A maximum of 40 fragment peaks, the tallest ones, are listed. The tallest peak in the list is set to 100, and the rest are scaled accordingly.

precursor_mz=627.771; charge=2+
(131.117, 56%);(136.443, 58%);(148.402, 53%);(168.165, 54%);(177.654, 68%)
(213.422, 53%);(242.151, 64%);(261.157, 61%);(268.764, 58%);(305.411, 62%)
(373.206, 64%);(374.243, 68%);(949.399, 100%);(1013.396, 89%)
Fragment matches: 261.16 [y2], 374.24 [y3], 1013.40 [y8], 242.15 [b2], 949.40 [y8-CH4SO]
Match: LQDM[+15.9949]M[+15.9949]DDINK (prob. 0.90)
Intensity explained: 42% | Bonds covered: 3 of 9 | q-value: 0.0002 | Residues whose order the peaks leave open: L1-Q2, D3-D7, N9-K10

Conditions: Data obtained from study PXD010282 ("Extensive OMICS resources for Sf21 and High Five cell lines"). The study covers Spodoptera frugiperda and Trichoplusia ni. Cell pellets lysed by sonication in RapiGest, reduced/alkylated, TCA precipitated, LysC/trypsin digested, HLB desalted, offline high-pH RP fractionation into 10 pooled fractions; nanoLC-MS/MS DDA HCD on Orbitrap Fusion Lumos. Sample details: strain: High Five; material: cells; extract: tryptic peptides, high pH reversed-phase prefractionated; method: MaxQuant Andromeda peak list, HCD FTMS. The enzyme used for digestion was trypsin. Note that fragments of known charge are reported as if singly charged.